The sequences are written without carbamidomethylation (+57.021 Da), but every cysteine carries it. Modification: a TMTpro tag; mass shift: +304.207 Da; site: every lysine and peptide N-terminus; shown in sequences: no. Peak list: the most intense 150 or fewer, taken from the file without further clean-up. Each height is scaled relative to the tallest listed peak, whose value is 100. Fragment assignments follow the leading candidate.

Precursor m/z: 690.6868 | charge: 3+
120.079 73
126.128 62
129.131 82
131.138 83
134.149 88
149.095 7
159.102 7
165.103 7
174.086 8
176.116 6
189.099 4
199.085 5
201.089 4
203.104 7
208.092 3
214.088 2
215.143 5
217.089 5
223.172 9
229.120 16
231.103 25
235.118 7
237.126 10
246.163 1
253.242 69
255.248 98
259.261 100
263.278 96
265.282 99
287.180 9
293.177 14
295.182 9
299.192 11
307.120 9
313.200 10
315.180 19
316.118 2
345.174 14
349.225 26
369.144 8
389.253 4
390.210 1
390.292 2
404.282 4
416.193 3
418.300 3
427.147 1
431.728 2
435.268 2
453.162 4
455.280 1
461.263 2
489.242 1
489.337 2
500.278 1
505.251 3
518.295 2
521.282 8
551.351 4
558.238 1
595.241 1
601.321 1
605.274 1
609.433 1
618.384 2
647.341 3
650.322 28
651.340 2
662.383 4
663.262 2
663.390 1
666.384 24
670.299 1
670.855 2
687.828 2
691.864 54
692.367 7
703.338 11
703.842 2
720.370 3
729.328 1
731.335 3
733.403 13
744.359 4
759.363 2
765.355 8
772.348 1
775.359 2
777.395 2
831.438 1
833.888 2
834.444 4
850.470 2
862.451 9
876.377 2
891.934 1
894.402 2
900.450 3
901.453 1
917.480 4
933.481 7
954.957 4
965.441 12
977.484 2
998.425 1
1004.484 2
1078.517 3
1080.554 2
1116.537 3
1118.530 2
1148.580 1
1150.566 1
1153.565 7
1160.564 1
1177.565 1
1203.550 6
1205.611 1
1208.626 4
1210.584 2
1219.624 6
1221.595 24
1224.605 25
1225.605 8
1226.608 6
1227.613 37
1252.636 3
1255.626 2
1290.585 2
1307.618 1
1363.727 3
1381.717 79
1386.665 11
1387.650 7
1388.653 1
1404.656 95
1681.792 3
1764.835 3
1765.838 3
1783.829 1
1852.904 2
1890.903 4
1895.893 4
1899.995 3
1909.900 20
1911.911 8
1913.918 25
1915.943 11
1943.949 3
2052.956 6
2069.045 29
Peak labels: 389.253 [y3], 518.295 [y4], 647.341 [y5], 917.480 [y7], 1307.618 [y11], 1404.656 [y12], 833.888 [y14²⁺], 404.282 [b1], 551.351 [b2], 666.384 [b3], 850.470 [b5], 1153.565 [b8], 1681.792 [b12], 891.934 [b13²⁺], 1895.893 [b14], 500.278 [y4-H2O], 900.450 [y7-NH3], 1116.537 [y9-NH3], 1203.550 [y10-NH3], 1290.585 [y11-NH3], 1386.665 [y12-H2O], 1387.650 [y12-NH3], 1764.835 [b13-H2O], 120.079 [imm F], 126.128 [tag reporter], 129.131 [tag reporter], 131.138 [tag reporter], 134.149 [tag reporter], 901.453 [y7-NH3 M+1], 1388.653 [y12-NH3 M+1], 1765.838 [b13-H2O M+1]
Peptide call: VFDPSSSENREETLR, 0.99
PTMs: only the fixed ones
Theoretical neutral mass: 2069.0350 Da
Error: +1.7 ppm
Matched intensity: 31%
Observed mass: 2069.039 Da

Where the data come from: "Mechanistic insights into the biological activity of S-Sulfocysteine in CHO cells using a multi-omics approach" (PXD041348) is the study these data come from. Source organism: Cricetulus griseus. Sample details: run type: fraction series; strain: CHO-K1 GS; material: cells; extract: tryptic peptides, high pH reversed-phase fraction; fraction: fraction 1. Digestion protease: trypsin. Recorded on timsTOF Pro.